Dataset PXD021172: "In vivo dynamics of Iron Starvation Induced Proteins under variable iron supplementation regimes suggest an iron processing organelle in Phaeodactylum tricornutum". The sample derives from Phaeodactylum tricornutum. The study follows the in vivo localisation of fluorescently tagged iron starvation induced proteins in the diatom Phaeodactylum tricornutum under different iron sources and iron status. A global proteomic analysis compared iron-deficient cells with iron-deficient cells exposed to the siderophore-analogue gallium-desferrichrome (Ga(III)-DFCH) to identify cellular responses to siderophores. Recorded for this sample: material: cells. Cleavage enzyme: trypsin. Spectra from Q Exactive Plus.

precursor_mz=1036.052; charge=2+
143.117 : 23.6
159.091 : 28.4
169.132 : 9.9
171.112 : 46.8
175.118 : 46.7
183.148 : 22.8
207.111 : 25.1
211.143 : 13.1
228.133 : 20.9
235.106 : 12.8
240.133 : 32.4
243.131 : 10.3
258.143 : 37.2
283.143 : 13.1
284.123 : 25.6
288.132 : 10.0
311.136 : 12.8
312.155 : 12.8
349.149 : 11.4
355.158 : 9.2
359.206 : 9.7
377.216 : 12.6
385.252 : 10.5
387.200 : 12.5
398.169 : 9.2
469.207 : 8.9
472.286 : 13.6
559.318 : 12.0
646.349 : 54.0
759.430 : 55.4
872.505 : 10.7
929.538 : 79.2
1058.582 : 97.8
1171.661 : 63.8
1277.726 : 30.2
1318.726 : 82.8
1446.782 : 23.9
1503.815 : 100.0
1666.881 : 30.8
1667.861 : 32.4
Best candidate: VASFYGQFIEGLLSSSPIR [90%]
PTMs: none
Molecular formula: C96H147N23O28
Intensity explained: 83%
Species: Phaeodactylum tricornutum
Fragment assignments:
* 175.118 = y_1
* 385.252 = y_3
* 472.286 = y_4
* 559.318 = y_5
* 646.349 = y_6
* 759.430 = y_7
* 872.505 = y_8
* 929.538 = y_9
* 1058.582 = y_10
* 1171.661 = y_11
* 1318.726 = y_12
* 1446.782 = y_13
* 1503.815 = y_14
* 1666.881 = y_15
* 171.112 = b_2
* 258.143 = b_3
* 240.133 = b_3-H2O
* 387.200 = b_4-H2O
* 143.117 = a_2
* 183.148 = int PI-CO
* 207.111 = int SF-CO
* 211.143 = int PI
* 235.106 = int SF
* 243.131 = int IE
* 283.143 = int FY-CO
* 311.136 = int FY
* 349.149 = int YGQ
* 398.169 = int SFY
* 469.207 = int ASFY